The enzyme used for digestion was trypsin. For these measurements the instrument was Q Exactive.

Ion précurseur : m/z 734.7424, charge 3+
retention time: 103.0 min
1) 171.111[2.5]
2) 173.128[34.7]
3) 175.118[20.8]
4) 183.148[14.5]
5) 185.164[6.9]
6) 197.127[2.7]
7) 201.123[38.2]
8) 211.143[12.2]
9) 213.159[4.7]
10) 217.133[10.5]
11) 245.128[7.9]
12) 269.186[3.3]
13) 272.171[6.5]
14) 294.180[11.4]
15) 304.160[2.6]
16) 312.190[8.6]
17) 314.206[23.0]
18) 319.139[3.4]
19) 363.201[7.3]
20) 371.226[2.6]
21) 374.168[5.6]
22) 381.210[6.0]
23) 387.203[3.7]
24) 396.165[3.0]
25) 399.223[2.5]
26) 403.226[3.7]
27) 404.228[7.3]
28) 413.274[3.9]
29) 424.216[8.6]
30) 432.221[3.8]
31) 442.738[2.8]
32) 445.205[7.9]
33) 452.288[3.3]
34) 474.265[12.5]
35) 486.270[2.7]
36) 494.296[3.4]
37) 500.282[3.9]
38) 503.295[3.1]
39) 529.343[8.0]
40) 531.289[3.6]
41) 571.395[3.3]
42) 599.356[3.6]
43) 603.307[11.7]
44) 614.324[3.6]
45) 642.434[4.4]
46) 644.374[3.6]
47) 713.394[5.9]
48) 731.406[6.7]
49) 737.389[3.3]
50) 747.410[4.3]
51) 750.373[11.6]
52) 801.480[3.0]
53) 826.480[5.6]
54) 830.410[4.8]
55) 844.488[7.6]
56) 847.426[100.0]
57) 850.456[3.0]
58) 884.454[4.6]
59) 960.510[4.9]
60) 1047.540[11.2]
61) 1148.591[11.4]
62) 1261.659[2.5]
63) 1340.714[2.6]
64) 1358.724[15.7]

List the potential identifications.
TVLVGFGGIPLTSLPFEAVER - 0.99

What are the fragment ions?
847.43 y_7, 201.12 b_2, 173.13 a_2, 314.21 b_3, 175.12 y_1, 1358.72 y_12, 183.15 int(IP-CO), 474.27 y_4, 211.14 int(IP), 603.31 y_5, 750.37 y_6, 294.18 int(PLT-H2O), 1148.59 y_10, 1047.54 y_9, 217.13 int(PF-CO), 424.22 y_7²⁺, 312.19 int(PLT), 445.21 int(PFEA), 245.13 int(PF), 844.49 b_9, 185.16 int(VL-CO), 731.41 b_8, 713.39 b_8-H2O, 826.48 b_9-H2O, 374.17 int(PFE), 960.51 y_8, 213.16 int(VL), 413.27 b_4, 403.23 y_3, 599.36 b_6-H2O, 319.14 int(GFGG), 452.29 b_5-H2O, 1340.71 y_12-H2O, 304.16 y_2, 399.22 int(PLTS), 171.11 int(GI)